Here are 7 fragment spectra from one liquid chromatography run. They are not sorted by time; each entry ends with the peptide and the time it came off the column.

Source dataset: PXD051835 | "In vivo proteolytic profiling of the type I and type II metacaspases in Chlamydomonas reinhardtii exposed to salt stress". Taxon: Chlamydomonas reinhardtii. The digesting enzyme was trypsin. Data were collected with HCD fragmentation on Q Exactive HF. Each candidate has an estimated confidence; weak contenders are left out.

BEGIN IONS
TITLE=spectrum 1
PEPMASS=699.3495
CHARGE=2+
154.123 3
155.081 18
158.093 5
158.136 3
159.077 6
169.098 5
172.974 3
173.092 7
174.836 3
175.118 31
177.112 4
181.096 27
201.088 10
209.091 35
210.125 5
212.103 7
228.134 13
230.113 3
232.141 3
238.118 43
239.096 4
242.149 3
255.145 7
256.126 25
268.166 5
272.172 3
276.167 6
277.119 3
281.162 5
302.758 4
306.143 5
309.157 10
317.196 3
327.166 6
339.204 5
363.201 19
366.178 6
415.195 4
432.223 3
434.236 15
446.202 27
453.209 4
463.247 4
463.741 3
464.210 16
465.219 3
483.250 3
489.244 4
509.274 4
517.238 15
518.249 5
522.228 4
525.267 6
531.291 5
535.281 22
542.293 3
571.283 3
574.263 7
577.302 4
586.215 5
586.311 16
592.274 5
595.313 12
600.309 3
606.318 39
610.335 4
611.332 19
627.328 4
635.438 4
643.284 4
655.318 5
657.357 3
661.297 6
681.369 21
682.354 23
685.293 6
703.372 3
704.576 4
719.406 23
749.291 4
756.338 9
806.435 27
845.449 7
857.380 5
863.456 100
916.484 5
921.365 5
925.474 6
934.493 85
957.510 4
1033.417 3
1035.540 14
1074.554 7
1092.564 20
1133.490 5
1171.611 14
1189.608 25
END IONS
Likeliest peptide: [Gln->pyro-Glu]-QPPGTAGSLATASTR (99%)
Marked peaks:
- 155.081: internal PG
- 158.093: y1-NH3
- 159.077: internal GT
- 173.092: internal TA
- 175.118: y1
- 181.096: a2
- 209.091: b2
- 212.103: internal GTA-H2O
- 230.113: internal GTA
- 238.118: internal PGT-H2O
- 256.126: internal PGT
- 276.167: y2
- 306.143: b3
- 327.166: internal PGTA
- 363.201: y3
- 434.236: y4
- 446.202: b5-H2O
- 464.210: b5
- 509.274: y11-H2O^2
- 517.238: b6-H2O
- 518.249: y5-NH3
- 535.281: y5
- 574.263: b7-H2O
- 586.311: y13-H2O^2
- 592.274: b7
- 595.313: y13^2
- 606.318: y6
- 661.297: b8-H2O
- 719.406: y7
- 806.435: y8
- 845.449: y9-H2O
- 863.456: y9
- 916.484: y10-H2O
- 934.493: y10
- 1035.540: y11
- 1074.554: y12-H2O
- 1092.564: y12
- 1171.611: y13-H2O
- 1189.608: y13
Eluted at 76.2 min

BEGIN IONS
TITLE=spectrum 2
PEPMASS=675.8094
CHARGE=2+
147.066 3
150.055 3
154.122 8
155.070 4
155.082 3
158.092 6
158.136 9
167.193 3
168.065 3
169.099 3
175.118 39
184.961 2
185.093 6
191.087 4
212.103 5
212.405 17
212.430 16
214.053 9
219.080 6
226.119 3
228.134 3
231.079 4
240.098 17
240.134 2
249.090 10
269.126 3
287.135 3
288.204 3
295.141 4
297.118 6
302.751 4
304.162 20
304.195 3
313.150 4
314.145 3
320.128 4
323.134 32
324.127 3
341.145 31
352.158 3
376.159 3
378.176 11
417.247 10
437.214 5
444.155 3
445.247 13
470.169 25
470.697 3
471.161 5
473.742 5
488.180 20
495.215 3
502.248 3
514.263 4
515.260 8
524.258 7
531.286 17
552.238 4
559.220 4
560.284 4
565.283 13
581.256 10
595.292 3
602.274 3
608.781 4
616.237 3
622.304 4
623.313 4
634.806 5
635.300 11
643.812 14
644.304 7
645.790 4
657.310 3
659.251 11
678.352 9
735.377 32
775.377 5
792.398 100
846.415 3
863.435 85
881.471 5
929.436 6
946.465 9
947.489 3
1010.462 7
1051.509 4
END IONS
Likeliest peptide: [Gln->pyro-Glu]-QQTM[Oxidation]AGGFNIER (99%)
Marked peaks:
- 158.092: y1-NH3
- 175.118: y1
- 212.103: a2
- 219.080: internal M[Oxidation]A
- 228.134: internal NI
- 231.079: internal TM[Oxidation]-H2O
- 240.098: b2
- 249.090: internal TM[Oxidation]
- 287.135: y2-NH3
- 304.162: y2
- 313.150: a3
- 320.128: internal TM[Oxidation]A
- 323.134: b3-H2O
- 341.145: b3
- 376.159: internal GGFN
- 417.247: y3
- 470.169: b4-H2O
- 488.180: b4
- 495.215: b5-CH4SO
- 514.263: y4-NH3
- 531.286: y4
- 552.238: b6-CH4SO
- 559.220: b5
- 616.237: b6
- 643.812: parent-CH4SO^2
- 678.352: y5
- 735.377: y6
- 775.377: y7-NH3
- 792.398: y7
- 846.415: y8-NH3
- 863.435: y8
- 1010.462: y9
Eluted at 84.8 min

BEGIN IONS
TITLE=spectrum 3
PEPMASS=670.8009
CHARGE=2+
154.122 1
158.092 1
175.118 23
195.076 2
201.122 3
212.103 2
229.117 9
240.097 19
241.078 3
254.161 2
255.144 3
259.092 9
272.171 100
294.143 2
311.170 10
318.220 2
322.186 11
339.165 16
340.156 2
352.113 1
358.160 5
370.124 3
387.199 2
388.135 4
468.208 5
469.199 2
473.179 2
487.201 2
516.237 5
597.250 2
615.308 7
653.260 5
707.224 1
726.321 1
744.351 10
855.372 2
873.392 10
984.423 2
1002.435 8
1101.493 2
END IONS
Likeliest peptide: [Gln->pyro-Glu]-QQVEEEVEDPR (99%)
Marked peaks:
- 158.092: y1-NH3
- 175.118: y1
- 201.122: internal VE-CO
- 212.103: a2
- 229.117: internal VE
- 240.097: b2
- 254.161: y2-H2O
- 255.144: y2-NH3
- 259.092: internal EE
- 272.171: y2
- 311.170: a3
- 339.165: b3
- 358.160: internal VEE
- 370.124: internal EEE-H2O
- 387.199: y3
- 388.135: internal EEE
- 468.208: b4
- 487.201: internal VEEE
- 516.237: y4
- 597.250: b5
- 615.308: y5
- 744.351: y6
- 873.392: y7
- 984.423: y8-H2O
- 1002.435: y8
- 1101.493: y9
Eluted at 69.8 min

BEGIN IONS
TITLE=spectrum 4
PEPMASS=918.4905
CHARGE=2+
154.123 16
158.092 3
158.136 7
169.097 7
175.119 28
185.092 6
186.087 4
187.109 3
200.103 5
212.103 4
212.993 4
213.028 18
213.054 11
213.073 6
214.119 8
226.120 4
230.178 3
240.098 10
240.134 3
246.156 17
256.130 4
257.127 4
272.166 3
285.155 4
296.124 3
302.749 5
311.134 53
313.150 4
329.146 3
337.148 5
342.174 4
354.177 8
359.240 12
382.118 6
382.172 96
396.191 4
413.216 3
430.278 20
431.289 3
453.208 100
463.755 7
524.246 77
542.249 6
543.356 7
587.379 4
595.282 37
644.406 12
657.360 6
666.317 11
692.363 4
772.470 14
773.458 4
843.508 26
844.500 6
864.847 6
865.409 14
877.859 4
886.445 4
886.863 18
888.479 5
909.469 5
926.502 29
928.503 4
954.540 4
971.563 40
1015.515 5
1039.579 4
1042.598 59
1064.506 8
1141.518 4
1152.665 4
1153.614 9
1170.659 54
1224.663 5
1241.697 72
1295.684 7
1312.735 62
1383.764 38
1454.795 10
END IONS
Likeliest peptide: [Gln->pyro-Glu]-QQAAAAAAQAQAQTLALAR (99%)
Marked peaks:
- 158.092: y1-NH3
- 175.119: y1
- 200.103: internal QA
- 212.103: a2
- 214.119: internal AAA
- 240.098: b2
- 246.156: y2
- 285.155: internal AAAA
- 311.134: b3
- 342.174: internal QAAA
- 354.177: a4
- 359.240: y3
- 382.172: b4
- 430.278: y4
- 453.208: b5
- 524.246: b6
- 543.356: y5
- 595.282: b7
- 644.406: y6
- 666.317: b8
- 772.470: y7
- 843.508: y8
- 865.409: b10
- 954.540: y9-NH3
- 971.563: y9
- 1042.598: y10
- 1064.506: b12
- 1170.659: y11
- 1224.663: y12-NH3
- 1241.697: y12
- 1312.735: y13
- 1383.764: y14
- 1454.795: y15
Eluted at 129.8 min

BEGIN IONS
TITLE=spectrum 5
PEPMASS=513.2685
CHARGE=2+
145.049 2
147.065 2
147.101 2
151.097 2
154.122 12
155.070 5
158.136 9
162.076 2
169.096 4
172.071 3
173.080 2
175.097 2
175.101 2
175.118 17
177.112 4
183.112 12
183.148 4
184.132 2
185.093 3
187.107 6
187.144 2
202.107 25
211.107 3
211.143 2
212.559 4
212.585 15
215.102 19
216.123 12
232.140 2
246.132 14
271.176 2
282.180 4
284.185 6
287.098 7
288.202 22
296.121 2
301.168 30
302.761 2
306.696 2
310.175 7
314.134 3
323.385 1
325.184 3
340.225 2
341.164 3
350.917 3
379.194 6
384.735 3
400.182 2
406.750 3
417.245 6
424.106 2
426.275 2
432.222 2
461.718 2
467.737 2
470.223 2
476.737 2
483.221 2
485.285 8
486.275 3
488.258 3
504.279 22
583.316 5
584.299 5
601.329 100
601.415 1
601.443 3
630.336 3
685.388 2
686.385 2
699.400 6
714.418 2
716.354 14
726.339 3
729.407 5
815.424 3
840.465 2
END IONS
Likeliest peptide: [Gln->pyro-Glu]-QVVDPSELR (99%)
Marked peaks:
- 175.118: y1
- 183.112: a2
- 185.093: internal PS
- 187.107: internal VD-CO
- 211.107: b2
- 215.102: internal VD
- 271.176: y2-NH3
- 282.180: a3
- 288.202: y2
- 296.121: internal PSE-H2O
- 301.168: y5^2
- 310.175: b3
- 314.134: internal PSE
- 417.245: y3
- 504.279: y4
- 583.316: y5-H2O
- 584.299: y5-NH3
- 601.329: y5
- 716.354: y6
- 815.424: y7
Eluted at 98.0 min

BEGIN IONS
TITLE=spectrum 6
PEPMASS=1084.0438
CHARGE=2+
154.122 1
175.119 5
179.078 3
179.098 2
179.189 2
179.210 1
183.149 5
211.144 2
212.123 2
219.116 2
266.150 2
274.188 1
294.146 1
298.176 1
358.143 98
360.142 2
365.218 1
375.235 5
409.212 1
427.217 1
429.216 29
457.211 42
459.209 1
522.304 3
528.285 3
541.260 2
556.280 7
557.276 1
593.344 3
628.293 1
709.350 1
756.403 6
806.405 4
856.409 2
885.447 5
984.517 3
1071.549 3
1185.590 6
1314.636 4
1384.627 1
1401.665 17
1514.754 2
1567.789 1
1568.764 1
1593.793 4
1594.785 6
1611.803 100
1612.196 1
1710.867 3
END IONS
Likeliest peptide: [Gln->pyro-Glu]-QVM[Oxidation]VVPISENSVEYAFTVR (99%)
Marked peaks:
- 175.119: y1
- 183.149: internal PI-CO
- 211.144: internal PI
- 274.188: y2
- 294.146: b3-CH4SO
- 298.176: internal PIS
- 358.143: b3
- 375.235: y3
- 427.217: internal PISE
- 429.216: a4
- 457.211: b4
- 522.304: y4
- 528.285: a5
- 541.260: internal PISEN
- 556.280: b5
- 593.344: y5
- 628.293: internal PISENS
- 756.403: y6
- 806.405: y14^2
- 885.447: y7
- 984.517: y8
- 1071.549: y9
- 1185.590: y10
- 1314.636: y11
- 1384.627: y12-NH3
- 1401.665: y12
- 1514.754: y13
- 1593.793: y14-H2O
- 1594.785: y14-NH3
- 1611.803: y14
- 1710.867: y15
Eluted at 171.6 min

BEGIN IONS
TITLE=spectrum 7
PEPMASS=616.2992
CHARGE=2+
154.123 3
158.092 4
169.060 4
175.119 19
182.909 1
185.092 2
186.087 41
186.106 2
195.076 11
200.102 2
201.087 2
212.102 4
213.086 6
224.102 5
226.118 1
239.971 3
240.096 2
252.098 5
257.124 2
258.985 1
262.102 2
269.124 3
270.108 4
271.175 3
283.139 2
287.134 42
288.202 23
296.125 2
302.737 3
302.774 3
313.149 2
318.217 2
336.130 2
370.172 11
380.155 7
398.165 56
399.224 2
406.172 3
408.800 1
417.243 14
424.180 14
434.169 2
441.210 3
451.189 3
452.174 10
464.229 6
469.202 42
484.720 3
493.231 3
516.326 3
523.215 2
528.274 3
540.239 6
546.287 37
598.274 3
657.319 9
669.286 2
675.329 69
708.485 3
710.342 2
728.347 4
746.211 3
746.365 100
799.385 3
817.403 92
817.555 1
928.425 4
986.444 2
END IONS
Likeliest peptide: QTGQAAEEELR (99%)
Marked peaks:
- 158.092: y1-NH3
- 175.119: y1
- 186.087: internal GQ
- 200.102: internal QA
- 201.087: internal AE
- 212.102: b2-H2O
- 213.086: b2-NH3
- 257.124: internal GQA
- 269.124: b3-H2O
- 270.108: b3-NH3
- 271.175: y2-NH3
- 287.134: b3
- 288.202: y2
- 398.165: b4-NH3
- 417.243: y3
- 464.229: y8-H2O^2
- 469.202: b5-NH3
- 493.231: y9-NH3^2
- 528.274: y4-H2O
- 540.239: b6-NH3
- 546.287: y4
- 657.319: y5-H2O
- 669.286: b7-NH3
- 675.329: y5
- 746.365: y6
- 799.385: y7-H2O
- 817.403: y7
Eluted at 61.9 min